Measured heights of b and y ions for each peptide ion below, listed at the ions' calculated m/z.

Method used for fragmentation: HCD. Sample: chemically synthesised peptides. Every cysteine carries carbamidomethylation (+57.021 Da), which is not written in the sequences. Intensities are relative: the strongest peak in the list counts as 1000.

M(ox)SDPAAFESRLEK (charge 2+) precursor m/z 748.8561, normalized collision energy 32
```text
[147.113 211] <y1>
[235.075 514] <b2>
[350.102 377] <b3>
[545.341 57] <y4>
[574.309 865] <y10^2+>
[589.229 82] <b6>
[631.822 94] <y11^2+>
[632.373 174] <y5>
[761.415 205] <y6>
[908.484 412] <y7>
[979.521 360] <y8>
[1050.558 113] <y9>
[1147.611 1000] <y10>
[1221.557 67] <b11>
[1262.638 165] <y11>
```

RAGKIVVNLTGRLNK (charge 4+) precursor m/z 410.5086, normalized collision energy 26
```text
[147.113 113] <y1>
[207.135 68] <b4^2+>
[261.156 31] <y2>
[263.677 301] <b5^2+>
[285.167 112] <b3>
[294.185 9] <y5^2+>
[313.211 279] <b6^2+>
[338.873 9] <y9^3+>
[344.709 73] <y6^2+>
[351.557 17] <b10^3+>
[362.745 105] <b7^2+>
[371.896 37] <y10^3+>
[374.240 18] <y3>
[401.251 167] <y7^2+>
[409.591 64] <y11^3+>
[413.262 892] <b4>
[419.767 85] <b8^2+>
[422.598 41] <b12^3+>
[452.289 6] <y12^3+>
[458.272 637] <y8^2+>
[460.293 28] <b13^3+>
[476.309 59] <b9^2+>
[498.307 146] <b14^3+>
[507.806 1000] <y9^2+>
[526.346 232] <b5>
[530.341 9] <y4>
[557.341 644] <y10^2+>
[587.362 149] <y5>
[613.883 76] <y11^2+>
[625.414 65] <b6>
[688.410 264] <y6>
[689.936 7] <b13^2+>
[724.483 6] <b7>
[801.494 93] <y7>
[915.537 99] <y8>
[1014.605 10] <y9>
```

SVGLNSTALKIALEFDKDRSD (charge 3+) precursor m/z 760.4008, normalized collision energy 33
```text
[134.045 73] <y1>
[187.108 479] <b2>
[244.129 750] <b3>
[310.654 47] <y5^2+>
[357.213 75] <b4>
[368.167 29] <y6^2+>
[377.178 196] <y3>
[441.701 113] <y7^2+>
[471.256 26] <b5>
[492.205 99] <y4>
[506.223 60] <y8^2+>
[562.765 43] <y9^2+>
[598.283 71] <y10^2+>
[620.300 346] <y5>
[654.825 88] <y11^2+>
[718.873 136] <y12^2+>
[735.327 152] <y6>
[775.415 154] <y13^2+>
[810.933 207] <y14^2+>
[843.457 32] <b9>
[861.457 274] <y15^2+>
[882.395 240] <y7>
[904.973 458] <y16^2+>
[961.995 795] <y17^2+>
[1011.438 257] <y8>
[1018.537 138] <y18^2+>
[1047.047 1000] <y19^2+>
[1124.522 193] <y9>
[1195.559 336] <y10>
[1308.643 277] <y11>
[1436.738 120] <y12>
[1549.822 47] <y13>
```

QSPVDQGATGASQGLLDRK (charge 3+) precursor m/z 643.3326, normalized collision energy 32
```text
[147.113 288] <y1>
[216.098 496] <b2>
[303.214 440] <y2>
[418.241 170] <y3>
[458.764 136] <y8^2+>
[522.793 181] <y10^2+>
[531.325 255] <y4>
[573.317 322] <y11^2+>
[608.836 187] <y12^2+>
[637.347 1000] <y13^2+>
[701.430 721] <y6>
[758.889 797] <y15^2+>
[808.424 282] <y16^2+>
[829.489 225] <y7>
[856.950 910] <y17^2+>
[884.411 137] <b9>
[900.466 303] <y18^2+>
[916.521 351] <y8>
[987.558 113] <y9>
[1044.580 284] <y10>
[1145.627 223] <y11>
```

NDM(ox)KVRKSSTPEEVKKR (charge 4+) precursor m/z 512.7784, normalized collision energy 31
```text
[175.119 313] <y1>
[230.077 352] <b2>
[265.692 1000] <y4^2+>
[303.214 161] <y2>
[330.214 559] <y5^2+>
[431.309 692] <y3>
[443.261 288] <y7^2+>
[482.279 428] <y12^3+>
[515.302 422] <y13^3+>
[530.377 353] <y4>
[558.000 303] <y14^3+>
[580.817 352] <y10^2+>
[607.012 760] <y15^3+>
[625.332 211] <b16^3+>
[644.865 198] <y11^2+>
[645.354 889] <y16^3+>
[659.420 315] <y5>
[695.343 331] <b12^2+>
[759.865 630] <b13^2+>
[760.377 354] <b6>
```

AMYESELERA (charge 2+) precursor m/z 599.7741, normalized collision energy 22
```text
[203.085 391] <b2>
[246.156 91] <y2>
[366.148 187] <b3>
[375.199 139] <y3>
[488.283 119] <y4>
[495.191 152] <b4>
[498.735 708] <y8^2+>
[555.250 165] <b9^2+>
[564.255 78] <y9^2+>
[617.325 121] <y5>
[704.357 648] <y6>
[833.400 502] <y7>
[996.463 1000] <y8>
```

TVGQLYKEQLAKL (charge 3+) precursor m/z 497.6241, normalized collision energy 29
```text
[132.102 28] <y1>
[201.123 325] <b2>
[258.145 24] <b3>
[260.197 196] <y2>
[331.234 65] <y3>
[386.203 16] <b4>
[415.261 30] <y7^2+>
[444.318 34] <y4>
[460.248 3] <b8^2+>
[496.792 99] <y8^2+>
[499.287 20] <b5>
[524.277 2] <b9^2+>
[553.334 133] <y9^2+>
[572.377 21] <y5>
[580.819 10] <b10^2+>
[617.364 35] <y10^2+>
[645.874 1000] <y11^2+>
[662.351 23] <b6>
[695.409 78] <y12^2+>
[701.419 49] <y6>
[829.514 55] <y7>
[919.488 5] <b8>
[992.578 86] <y8>
[1047.547 4] <b9>
[1105.662 51] <y9>
[1160.631 4] <b10>
```

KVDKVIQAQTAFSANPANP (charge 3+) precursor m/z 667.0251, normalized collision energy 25
```text
[116.071 364] <y1>
[230.114 232] <y2>
[301.151 17] <y3>
[343.198 11] <b3>
[398.203 80] <y4>
[471.293 5] <b4>
[505.803 15] <b9^2+>
[512.246 6] <y5>
[556.327 12] <b10^2+>
[570.361 12] <b5>
[591.846 35] <b11^2+>
[665.380 59] <b12^2+>
[683.445 25] <b6>
[708.896 49] <b13^2+>
[744.414 111] <b14^2+>
[801.436 1000] <b15^2+>
[811.504 16] <b7>
[828.939 9] <y16^2+>
[849.962 36] <b16^2+>
[882.541 15] <b8>
[885.481 258] <b17^2+>
[942.502 296] <b18^2+>
[1010.599 17] <b9>
[1182.684 11] <b11>
[1329.753 8] <b12>
[1487.822 5] <b14>
[1601.865 13] <b15>
```

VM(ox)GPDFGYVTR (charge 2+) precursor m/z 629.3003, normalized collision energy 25
```text
[175.119 27] <y1>
[247.111 382] <b2>
[276.167 56] <y2>
[304.133 106] <b3>
[375.235 59] <y3>
[477.738 53] <y8^2+>
[506.248 110] <y9^2+>
[516.212 29] <b5>
[538.298 31] <y4>
[579.766 347] <y10^2+>
[595.320 214] <y5>
[663.281 33] <b6>
[720.302 7] <b7>
[742.388 113] <y6>
[857.415 29] <y7>
[883.365 15] <b8>
[954.468 150] <y8>
[982.434 12] <b9>
[1011.489 1000] <y9>
[1083.482 4] <b10>
[1158.525 18] <y10>
```

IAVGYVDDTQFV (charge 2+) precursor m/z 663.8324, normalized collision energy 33
```text
[118.086 319] <y1>
[185.128 584] <b2>
[265.155 1000] <y2>
[284.197 108] <b3>
[341.218 90] <b4>
[504.282 352] <b5>
[603.350 204] <b6>
[833.404 153] <b8>
[934.452 89] <b9>
[1062.510 140] <b10>
```

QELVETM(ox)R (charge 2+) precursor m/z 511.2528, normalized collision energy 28
```text
[175.119 209] <y1>
[258.108 221] <b2>
[326.160 101] <y5^2+>
[371.193 143] <b3>
[423.202 288] <y3>
[552.245 1000] <y4>
[651.313 518] <y5>
[764.397 349] <y6>
```